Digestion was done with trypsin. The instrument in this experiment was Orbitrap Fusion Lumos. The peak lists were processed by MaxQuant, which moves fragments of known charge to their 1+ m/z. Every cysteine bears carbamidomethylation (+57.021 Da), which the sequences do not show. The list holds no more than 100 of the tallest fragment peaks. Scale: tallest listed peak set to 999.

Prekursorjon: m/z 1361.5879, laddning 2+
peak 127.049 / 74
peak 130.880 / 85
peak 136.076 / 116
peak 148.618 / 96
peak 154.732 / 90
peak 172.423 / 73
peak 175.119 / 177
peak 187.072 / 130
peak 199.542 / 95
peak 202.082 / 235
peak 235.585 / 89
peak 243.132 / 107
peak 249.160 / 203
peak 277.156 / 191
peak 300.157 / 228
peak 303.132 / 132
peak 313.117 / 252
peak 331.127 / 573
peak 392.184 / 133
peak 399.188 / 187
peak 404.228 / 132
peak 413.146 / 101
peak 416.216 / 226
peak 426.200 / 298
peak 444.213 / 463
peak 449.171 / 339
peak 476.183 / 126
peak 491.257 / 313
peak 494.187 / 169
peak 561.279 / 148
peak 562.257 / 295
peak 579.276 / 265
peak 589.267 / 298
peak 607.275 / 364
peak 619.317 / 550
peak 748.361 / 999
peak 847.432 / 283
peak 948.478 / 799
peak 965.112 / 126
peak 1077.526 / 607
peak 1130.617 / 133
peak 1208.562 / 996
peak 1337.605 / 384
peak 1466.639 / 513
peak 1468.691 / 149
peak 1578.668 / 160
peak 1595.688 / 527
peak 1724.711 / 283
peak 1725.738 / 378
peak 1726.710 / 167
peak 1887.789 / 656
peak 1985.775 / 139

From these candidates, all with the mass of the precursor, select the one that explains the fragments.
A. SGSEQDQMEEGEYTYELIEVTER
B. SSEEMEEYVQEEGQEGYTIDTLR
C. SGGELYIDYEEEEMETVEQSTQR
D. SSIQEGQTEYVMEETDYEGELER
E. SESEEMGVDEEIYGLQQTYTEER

C, namely SGGELYIDYEEEEMETVEQSTQR. Tally of matched b and y ions: 1 for A, 1 for B, 18 for C, 2 for D and 1 for E.

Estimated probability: 0.99
Peaks accounted for: b2-H2O = 127.049 | imm Y = 136.076 | y1 = 175.119 | internal-GE = 187.072 | b3 = 202.082 | internal-LY-CO = 249.160 | internal-LY = 277.156 | internal-GEL = 300.157 | a4 = 303.132 | b4-H2O = 313.117 | b4 = 331.127 | internal-YID = 392.184 | y3 = 404.228 | a5 = 416.216 | b5-H2O = 426.200 | b5 = 444.213 | y4 = 491.257 | a6 = 579.276 | b6-H2O = 589.267 | b6 = 607.275 | y5 = 619.317 | y6 = 748.361 | y7 = 847.432 | y8 = 948.478 | y9 = 1077.526 | y10 = 1208.562 | y11 = 1337.605 | y12 = 1466.639 | y13-NH3 = 1578.668 | y13 = 1595.688 | y14 = 1724.711 | y15 = 1887.789 | y16-NH3 = 1985.775